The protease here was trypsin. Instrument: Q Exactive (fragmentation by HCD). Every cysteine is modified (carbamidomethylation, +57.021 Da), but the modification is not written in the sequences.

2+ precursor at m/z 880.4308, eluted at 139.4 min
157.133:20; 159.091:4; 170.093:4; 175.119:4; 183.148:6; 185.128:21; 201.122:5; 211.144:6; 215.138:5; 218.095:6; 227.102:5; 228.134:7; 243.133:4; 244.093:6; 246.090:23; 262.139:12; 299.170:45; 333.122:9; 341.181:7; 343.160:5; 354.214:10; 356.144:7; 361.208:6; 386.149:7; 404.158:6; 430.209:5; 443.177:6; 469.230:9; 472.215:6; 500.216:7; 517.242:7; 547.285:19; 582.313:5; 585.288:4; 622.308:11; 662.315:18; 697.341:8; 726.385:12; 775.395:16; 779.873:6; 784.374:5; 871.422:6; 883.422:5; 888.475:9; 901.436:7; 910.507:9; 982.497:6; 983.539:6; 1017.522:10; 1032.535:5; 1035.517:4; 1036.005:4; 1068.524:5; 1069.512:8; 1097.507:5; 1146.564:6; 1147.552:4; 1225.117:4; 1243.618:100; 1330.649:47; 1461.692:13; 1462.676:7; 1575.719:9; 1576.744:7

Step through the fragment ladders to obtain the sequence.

The precursor is at m/z 880.4308, its charge is 2+, and its neutral mass is 1758.847 Da.

The y ladder begins at 19.018 (water plus a proton) and is read from the C-terminus:
y2 262.139: +243.121 = perhaps D + K, or R + S (order unknown)
y3 361.208: +99.069 = V
y4 547.285: +186.077 = W
y5 662.315: +115.030 = D
y6 775.395: +113.080 = L/I
y7 888.475: +113.080 = L/I
y8 1017.522: +129.047 = E
y9 1146.564: +129.042 = E
y10 1243.618: +97.054 = P
y11 1330.649: +87.031 = S
y12 1461.692: +131.043 = M
y13 1575.719: +114.027 = N
Last y -> MH+ (whole peptide): 184.14 = perhaps A + L/I (order unknown)

Reading from the N-terminal end, the b series starts at a proton (1.007):
b2 185.128: +184.121 = perhaps A + L/I (order unknown)
b3 299.170: +114.042 = N
b4 430.209: +131.039 = M
b5 517.242: +87.033 = S

These singly charged ions give only part of the sequence: [184.121 Da]NMSPEELLDWV[243.121 Da]. Any L could be I.

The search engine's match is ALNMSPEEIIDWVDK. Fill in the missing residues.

184.121 = AL (calculated 184.121)
243.121 = DK (calculated 243.122)
The peptide's calculated mass is 1758.850 Da.

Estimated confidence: firm
Assigned peaks:
1243.618	y10
1330.649	y11
299.170	b3
246.090	int NM
185.128	b2
157.133	a2
547.285	y4
662.315	y5
775.395	y6
1461.692	y12
262.139	y2
622.308	y10^2
1017.522	y8
888.475	y7
333.122	int NMS
469.230	int PEEI
1575.719	y13
697.341	int PEEIID
228.134	int LN
517.242	b5
500.216	b5-17
356.144	int PEE
218.095	int NM-28
361.208	y3
1146.564	y9
871.422	p-18^2
443.177	int SPEE
582.313	int PEEII
430.209	b4
227.102	int PE
215.138	int EI-28
243.133	int EI
159.091	W immonium